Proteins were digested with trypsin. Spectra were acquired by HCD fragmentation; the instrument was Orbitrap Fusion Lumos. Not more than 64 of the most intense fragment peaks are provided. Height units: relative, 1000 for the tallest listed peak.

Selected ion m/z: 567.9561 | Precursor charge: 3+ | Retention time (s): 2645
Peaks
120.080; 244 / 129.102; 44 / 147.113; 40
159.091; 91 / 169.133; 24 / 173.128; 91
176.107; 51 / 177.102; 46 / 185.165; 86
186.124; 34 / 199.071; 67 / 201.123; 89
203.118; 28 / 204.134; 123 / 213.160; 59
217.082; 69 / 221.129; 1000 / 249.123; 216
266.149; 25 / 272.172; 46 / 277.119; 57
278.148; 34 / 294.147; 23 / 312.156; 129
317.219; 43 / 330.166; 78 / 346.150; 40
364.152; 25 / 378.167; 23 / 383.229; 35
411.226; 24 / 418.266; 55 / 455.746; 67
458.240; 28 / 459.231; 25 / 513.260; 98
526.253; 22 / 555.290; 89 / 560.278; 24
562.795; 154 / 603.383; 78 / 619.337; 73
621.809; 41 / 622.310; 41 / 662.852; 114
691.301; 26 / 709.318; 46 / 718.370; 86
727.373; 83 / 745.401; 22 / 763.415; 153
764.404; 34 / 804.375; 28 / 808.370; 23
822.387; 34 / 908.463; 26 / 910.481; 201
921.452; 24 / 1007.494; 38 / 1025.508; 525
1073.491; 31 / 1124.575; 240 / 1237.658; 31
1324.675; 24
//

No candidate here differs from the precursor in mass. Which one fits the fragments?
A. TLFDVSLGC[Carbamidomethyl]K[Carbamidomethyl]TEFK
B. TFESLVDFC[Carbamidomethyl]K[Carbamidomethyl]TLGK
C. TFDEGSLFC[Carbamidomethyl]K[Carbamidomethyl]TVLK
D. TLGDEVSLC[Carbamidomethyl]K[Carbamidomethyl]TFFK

Candidate B.

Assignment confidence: high
Peak assignments:
147.113 y1 +K
204.134 y2 +G
317.219 y3 +L
418.266 y4 +T
603.383 y5 +K[Carbamidomethyl]
763.415 y6 +C[Carbamidomethyl]
910.481 y7 +F
455.746 y7++
1025.508 y8 +D
513.260 y8++
1124.575 y9 +V
562.795 y9++
1237.658 y10 +L
619.337 y10++
662.852 y11++ +S
727.373 y12++ +E
249.123 b2 +TF
378.167 b3 +E
129.102 y1-H2O
186.124 y2-H2O
201.123 y4-NH3++
745.401 y6-H2O
1007.494 y8-H2O
718.370 y12-H2O++
560.278 b5-H2O
221.129 a2
185.165 LV-CO internal
199.071 ES-H2O internal
213.160 LV internal
217.082 ES internal
277.119 FE internal
312.156 ESL-H2O internal
330.166 ESL internal
364.152 FES internal
120.080 immonium F